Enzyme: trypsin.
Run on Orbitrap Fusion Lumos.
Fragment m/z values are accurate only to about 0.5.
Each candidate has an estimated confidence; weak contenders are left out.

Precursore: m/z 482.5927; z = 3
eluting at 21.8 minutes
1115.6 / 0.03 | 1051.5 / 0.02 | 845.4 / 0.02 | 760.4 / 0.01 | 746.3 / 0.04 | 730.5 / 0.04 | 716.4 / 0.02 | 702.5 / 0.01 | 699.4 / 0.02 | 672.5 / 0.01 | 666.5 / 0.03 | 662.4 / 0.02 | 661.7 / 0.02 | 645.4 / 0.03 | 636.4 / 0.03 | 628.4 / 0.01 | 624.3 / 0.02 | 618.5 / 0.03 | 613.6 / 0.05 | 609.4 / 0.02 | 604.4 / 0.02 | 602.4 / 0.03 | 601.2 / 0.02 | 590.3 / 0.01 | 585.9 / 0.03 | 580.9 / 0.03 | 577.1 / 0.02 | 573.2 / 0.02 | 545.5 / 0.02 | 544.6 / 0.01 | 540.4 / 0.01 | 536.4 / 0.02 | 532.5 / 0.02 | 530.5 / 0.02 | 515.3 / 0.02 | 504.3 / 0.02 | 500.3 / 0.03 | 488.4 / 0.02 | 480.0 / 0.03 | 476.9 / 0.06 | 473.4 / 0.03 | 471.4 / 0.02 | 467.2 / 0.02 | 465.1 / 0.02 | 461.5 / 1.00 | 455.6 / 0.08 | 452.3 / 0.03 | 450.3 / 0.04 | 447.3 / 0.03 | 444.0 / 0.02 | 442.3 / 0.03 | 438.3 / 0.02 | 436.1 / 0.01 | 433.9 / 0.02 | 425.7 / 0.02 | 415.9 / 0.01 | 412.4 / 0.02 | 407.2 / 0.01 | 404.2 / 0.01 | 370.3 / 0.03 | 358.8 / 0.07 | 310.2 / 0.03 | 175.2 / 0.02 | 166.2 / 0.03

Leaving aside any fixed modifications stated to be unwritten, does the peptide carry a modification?
Yes, as follows: oxidation on M3.

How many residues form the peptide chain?
Number of residues: 12.

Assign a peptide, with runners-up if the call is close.
RAM[Oxidation]ILEAQGERR
Estimated probability: 99%

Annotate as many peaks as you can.
166.2 (y2++), 358.8 (y6++), 442.3 (y3-H2O), 480.0 (y8++), 488.4 (b4), 500.3 (y4-NH3), 536.4 (y9++), 730.5 (b6), 1115.6 (b10)

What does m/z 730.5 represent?
The ion b6 gives the peak at m/z 730.5; it corresponds to the first 6 residues (RAMILE), charge 1+.

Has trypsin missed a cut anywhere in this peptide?
Missed after R1 and R11; count 2.